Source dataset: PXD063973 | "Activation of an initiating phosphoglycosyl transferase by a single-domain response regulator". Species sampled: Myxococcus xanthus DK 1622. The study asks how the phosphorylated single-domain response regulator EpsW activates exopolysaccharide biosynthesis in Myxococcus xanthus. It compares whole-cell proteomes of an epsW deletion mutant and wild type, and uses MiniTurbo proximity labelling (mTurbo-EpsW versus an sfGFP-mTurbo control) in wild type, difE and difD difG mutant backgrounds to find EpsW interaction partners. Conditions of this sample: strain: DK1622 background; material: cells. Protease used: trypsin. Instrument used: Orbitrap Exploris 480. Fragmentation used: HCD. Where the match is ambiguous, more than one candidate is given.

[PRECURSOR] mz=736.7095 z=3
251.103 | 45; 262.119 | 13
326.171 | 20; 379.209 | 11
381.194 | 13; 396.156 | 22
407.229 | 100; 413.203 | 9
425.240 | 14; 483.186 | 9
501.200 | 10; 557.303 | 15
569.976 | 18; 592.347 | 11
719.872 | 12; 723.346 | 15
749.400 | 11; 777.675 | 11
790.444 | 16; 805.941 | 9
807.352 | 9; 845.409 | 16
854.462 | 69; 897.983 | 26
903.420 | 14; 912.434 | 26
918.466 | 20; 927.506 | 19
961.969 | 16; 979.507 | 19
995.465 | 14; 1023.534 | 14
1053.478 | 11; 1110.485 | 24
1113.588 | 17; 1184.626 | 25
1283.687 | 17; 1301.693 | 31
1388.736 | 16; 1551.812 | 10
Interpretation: YSYSPLDVVAWHGNLVPYK
Confidence: 99%
Monoisotopic mass: 2207.1051 Da | Explained intensity: 59% | Bonds covered: 11 of 18 | Protein: Homogentisate 1,2-dioxygenase (hmgA, Q1D8L9) | Location: 261-279 | Taxon: Myxococcus xanthus | Neutral mass: 2207.107 Da | Order not fixed by the main ion series: Y1-S2, D7-V8, G13-V16, P17-K19
Labelled peaks:
251.103 → b2
326.171 → PLD internal
396.156 → b3-H2O
407.229 → y3
413.203 → SPLD internal
425.240 → PLDV internal
483.186 → b4-H2O
501.200 → b4
557.303 → y9^2
749.400 → y13^2
790.444 → y7
805.941 → y14^2
854.462 → y15^2
897.983 → y16^2
927.506 → y8
979.507 → y17^2
1113.588 → y9
1184.626 → y10
1283.687 → y11